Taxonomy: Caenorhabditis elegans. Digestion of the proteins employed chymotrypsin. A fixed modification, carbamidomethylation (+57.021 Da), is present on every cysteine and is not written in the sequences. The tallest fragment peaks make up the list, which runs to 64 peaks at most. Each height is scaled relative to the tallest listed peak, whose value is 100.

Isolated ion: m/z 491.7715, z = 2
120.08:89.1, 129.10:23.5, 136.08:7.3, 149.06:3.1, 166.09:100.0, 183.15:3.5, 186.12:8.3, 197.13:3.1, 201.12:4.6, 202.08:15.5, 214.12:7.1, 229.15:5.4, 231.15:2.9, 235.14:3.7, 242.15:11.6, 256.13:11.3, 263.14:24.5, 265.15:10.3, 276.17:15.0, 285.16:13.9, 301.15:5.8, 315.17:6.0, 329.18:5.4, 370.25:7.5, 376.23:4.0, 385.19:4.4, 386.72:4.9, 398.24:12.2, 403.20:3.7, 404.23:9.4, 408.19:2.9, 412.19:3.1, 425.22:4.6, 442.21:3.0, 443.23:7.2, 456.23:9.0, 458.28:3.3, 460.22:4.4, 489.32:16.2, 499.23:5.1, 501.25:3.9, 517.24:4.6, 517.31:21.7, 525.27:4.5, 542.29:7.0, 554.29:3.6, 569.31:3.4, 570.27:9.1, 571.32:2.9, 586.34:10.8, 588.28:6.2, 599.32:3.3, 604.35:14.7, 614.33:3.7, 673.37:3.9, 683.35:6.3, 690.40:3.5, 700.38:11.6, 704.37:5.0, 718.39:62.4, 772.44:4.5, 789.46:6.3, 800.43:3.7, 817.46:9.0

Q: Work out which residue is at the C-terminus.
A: Phenylalanine, i.e. F.

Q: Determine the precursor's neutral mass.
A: 981.528 Da [(m/z − 1.00728) × 2].

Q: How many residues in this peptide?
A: The peptide has 9 residues.

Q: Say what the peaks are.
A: 166.09 = y1 +F; 265.15 = y2 +V; 276.17 = b2 +FK; 404.23 = b4 +GA; 517.31 = b5 +L; 604.35 = b6 +S; 718.39 = b7 +N; 817.46 = b8 +V; 586.34 = b6-H2O; 700.38 = b7-H2O; 800.43 = b8-NH3; 376.23 = a4; 489.32 = a5; 690.40 = a7; 789.46 = a8; 186.12 = int KG; 201.12 = int LS; 202.08 = int SN; 214.12 = int NV; 242.15 = int GAL; 301.15 = int SNV; 315.17 = int LSN; 329.18 = int GALS; 370.25 = int KGAL; 120.08 = Imm-F

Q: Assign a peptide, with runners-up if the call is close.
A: FKGALSNVF
Confidence: very strong, 99%